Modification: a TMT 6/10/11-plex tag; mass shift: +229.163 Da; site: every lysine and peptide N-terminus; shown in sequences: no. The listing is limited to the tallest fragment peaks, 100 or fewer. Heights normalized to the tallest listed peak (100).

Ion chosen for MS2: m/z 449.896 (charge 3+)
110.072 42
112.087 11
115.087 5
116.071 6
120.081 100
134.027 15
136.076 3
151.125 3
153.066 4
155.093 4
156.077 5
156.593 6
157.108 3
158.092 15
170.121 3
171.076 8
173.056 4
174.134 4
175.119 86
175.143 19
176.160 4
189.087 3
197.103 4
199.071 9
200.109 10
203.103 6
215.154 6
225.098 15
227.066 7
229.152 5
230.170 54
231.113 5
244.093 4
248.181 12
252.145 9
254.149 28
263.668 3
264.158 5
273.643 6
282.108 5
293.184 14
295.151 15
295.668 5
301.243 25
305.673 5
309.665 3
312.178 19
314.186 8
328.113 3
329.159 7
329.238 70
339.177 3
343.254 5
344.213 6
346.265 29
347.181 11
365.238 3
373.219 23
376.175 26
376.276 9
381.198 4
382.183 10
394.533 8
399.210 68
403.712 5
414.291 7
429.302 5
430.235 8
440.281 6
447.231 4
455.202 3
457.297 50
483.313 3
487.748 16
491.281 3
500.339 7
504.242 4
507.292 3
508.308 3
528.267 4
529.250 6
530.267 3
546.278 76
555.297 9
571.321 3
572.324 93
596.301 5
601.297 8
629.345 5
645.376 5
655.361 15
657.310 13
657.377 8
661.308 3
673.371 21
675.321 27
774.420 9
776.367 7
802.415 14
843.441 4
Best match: VQDTEFSHR
Match probability: 99%
Mods: only the fixed ones; Calculated monoisotopic mass: 1346.6782 Da; Protein: Apolipoprotein B (APOB, A0A3Q2HRX3); Residues: 1853-1861; Measured neutral mass: 1346.666 Da
Fragment annotation:
H immonium 110.072
R-NH3 immonium 112.087
F immonium 120.081
y2++ 156.593
y1-H2O 157.108
y1-NH3 158.092
y1 175.119
internal-SH-CO 197.103
y3++ 200.109
internal-SH 225.098
intact tag 230.170
internal-QD 244.093
y4++ 273.643
y2-NH3 295.151
a1 301.243
y2 312.178
y5-H2O++ 329.159
b1 329.238
y3-H2O 381.198
y3-NH3 382.183
y3 399.210
a2 429.302
b2 457.297
y4-H2O 528.267
y4-NH3 529.250
y4 546.278
b3-NH3 555.297
b3 572.324
a4 645.376
b4-H2O 655.361
y5-H2O 657.310
b4 673.371
y5 675.321
a5 774.420
y6 776.367
b5 802.415

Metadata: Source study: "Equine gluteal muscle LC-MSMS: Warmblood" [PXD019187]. Taxonomy: Equus caballus. Sample conditions: strain: Warmblood; material: gluteus medius muscle; mixed groups: myofibrillar myopathy and control horses in one TMT10 set; extract: RIPA buffer protein extract, tryptic peptides. Proteolytic enzyme: trypsin. Which instrument? Q Exactive HF.